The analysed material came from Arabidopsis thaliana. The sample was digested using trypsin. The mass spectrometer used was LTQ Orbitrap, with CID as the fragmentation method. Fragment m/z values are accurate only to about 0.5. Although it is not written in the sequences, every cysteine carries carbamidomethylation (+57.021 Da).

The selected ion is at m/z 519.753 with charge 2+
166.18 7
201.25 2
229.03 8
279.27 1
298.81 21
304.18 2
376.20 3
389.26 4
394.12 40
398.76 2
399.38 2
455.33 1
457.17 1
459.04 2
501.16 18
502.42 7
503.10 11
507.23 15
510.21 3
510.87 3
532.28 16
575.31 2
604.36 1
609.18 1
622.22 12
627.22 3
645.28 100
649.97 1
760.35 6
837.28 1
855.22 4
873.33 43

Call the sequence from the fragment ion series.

A precursor at m/z 519.753 with charge 2+ means a neutral mass of 1037.491 Da.

y series, C-terminal end first, starting from the mass of water plus a proton (19.018):
y1 166.18: +147.16 = F
y3 394.12: +227.94 = a gap, perhaps D + L/I, or E + V, or M + P, or N + N
y4 507.23: +113.11 = L/I
y5 622.22: +114.99 = D
Taking the last y ion from MH+ leaves 416.28 = a stretch of undetermined residues

b-ion ladder, read starting at the N-terminus, from a single proton (1.007):
b? 304.18: +303.17 = a gap, perhaps F + R, or M(+15.99) + R
b? 532.28: +228.10 = a gap, perhaps D + L/I, or E + V, or M + P, or N + N
b? 645.28: +113.00 = L/I
b? 760.35: +115.07 = D
b? 873.33: +112.98 = L/I
Delta mass, final b ion to full peptide (MH+ minus water): 147.16 = F

Given the precursor mass, the b ion at 304.18 and the y ion at 622.22 break bonds that are 113.11 apart: L/I

That gives <303.17>LDLDLF; these steps do not settle the rest. Read L as L or I.

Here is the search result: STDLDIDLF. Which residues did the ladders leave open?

Gap 303.17 -> STD (303.107)
The whole peptide comes to 1037.492 Da, against 1037.491 measured.

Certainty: high
Assignments: 645.28 [b6], 873.33 [b8], 394.12 [y3], 532.28 [b5], 507.23 [y4], 622.22 [y5], 166.18 [y1], 760.35 [b7], 389.26 [a4], 855.22 [b8-H2O], 627.22 [b6-H2O], 510.87 [parent-H2O++], 376.20 [y3-H2O], 304.18 [b3]